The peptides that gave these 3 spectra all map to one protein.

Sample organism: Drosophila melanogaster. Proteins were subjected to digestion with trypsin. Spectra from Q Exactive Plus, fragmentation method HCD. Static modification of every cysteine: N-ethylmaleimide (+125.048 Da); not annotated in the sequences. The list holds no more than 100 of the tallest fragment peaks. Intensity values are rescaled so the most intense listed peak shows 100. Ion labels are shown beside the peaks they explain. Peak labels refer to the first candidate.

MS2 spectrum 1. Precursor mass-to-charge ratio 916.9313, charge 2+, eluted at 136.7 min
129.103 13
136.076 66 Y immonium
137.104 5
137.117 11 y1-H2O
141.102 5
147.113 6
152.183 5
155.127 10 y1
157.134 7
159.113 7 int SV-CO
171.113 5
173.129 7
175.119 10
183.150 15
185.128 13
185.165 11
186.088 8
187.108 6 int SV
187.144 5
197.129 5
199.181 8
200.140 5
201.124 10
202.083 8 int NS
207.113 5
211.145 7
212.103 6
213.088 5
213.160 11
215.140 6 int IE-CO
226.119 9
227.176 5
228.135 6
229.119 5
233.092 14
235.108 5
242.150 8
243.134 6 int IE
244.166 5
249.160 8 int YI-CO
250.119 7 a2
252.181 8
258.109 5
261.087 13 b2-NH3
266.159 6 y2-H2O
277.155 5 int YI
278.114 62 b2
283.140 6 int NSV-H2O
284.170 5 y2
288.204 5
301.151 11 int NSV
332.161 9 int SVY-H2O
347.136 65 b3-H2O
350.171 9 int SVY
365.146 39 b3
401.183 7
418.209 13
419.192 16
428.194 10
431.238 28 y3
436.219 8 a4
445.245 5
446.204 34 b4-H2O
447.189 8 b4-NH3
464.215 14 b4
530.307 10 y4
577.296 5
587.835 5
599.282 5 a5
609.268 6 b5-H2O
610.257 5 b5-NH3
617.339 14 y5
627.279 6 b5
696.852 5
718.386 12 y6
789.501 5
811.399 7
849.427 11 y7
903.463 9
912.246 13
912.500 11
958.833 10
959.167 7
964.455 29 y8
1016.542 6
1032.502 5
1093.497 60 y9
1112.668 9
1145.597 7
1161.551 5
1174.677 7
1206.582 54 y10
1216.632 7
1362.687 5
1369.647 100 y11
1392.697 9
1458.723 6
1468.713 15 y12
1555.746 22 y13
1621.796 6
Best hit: YNSVYIEDMTSVFEK(+8)
Assignment confidence: 99%
Alternatives: none

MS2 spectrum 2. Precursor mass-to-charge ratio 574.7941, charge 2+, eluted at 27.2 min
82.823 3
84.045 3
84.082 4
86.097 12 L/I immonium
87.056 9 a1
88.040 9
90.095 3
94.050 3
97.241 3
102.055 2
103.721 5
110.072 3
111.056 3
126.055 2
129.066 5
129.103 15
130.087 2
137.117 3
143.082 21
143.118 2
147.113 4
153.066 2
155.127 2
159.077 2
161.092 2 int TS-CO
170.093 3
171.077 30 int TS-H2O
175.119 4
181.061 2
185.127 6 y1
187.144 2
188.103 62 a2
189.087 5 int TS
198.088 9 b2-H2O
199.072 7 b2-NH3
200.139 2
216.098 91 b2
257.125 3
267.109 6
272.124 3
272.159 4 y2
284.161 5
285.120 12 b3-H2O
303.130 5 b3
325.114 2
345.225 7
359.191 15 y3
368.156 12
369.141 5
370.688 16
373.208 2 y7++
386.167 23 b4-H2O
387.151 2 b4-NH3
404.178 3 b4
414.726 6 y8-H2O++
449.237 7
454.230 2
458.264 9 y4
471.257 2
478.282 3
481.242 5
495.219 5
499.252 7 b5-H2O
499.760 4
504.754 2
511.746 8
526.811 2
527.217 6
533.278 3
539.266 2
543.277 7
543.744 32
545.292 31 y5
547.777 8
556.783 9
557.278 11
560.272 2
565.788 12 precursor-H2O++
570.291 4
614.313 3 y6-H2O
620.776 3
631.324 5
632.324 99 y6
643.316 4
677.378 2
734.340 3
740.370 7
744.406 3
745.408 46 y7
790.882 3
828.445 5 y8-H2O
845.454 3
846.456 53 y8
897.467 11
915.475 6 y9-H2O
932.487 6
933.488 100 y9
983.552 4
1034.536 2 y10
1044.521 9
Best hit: NTSTLSSVSSR(+10)
Assignment confidence: 99%
Alternatives: none

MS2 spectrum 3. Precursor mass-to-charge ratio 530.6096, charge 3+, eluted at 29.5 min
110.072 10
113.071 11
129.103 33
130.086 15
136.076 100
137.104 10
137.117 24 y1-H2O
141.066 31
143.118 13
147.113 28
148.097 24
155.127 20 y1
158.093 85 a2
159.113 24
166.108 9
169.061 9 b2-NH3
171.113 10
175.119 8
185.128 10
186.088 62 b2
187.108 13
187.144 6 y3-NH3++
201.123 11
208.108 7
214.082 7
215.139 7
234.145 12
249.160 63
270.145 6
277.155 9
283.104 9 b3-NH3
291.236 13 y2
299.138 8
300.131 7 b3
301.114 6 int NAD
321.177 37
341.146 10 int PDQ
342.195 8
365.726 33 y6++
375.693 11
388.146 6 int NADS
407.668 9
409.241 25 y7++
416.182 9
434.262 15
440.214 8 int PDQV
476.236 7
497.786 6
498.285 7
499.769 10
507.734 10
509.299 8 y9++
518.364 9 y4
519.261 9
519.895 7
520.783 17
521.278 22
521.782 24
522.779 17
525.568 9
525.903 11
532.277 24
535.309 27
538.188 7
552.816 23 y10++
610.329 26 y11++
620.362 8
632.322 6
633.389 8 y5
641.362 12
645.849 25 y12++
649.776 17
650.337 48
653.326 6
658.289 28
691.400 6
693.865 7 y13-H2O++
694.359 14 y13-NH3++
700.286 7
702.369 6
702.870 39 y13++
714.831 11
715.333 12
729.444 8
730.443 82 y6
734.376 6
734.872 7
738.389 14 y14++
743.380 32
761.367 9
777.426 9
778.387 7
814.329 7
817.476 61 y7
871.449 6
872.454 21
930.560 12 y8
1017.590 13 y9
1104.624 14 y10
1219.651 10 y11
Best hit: NANADSSLSPDQVK(+8)K(+8)
Assignment confidence: 99%
Alternatives: none

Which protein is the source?
Syndapin, isoform C (Synd, A0A0B4KH28).

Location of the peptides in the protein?
NANADSSLSPDQVKK (173-187), YNSVYIEDMTSVFEK (216-230), NTSTLSSVSSR (349-359).

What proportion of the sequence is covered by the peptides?
Out of 495 residues, 41; that is 8%.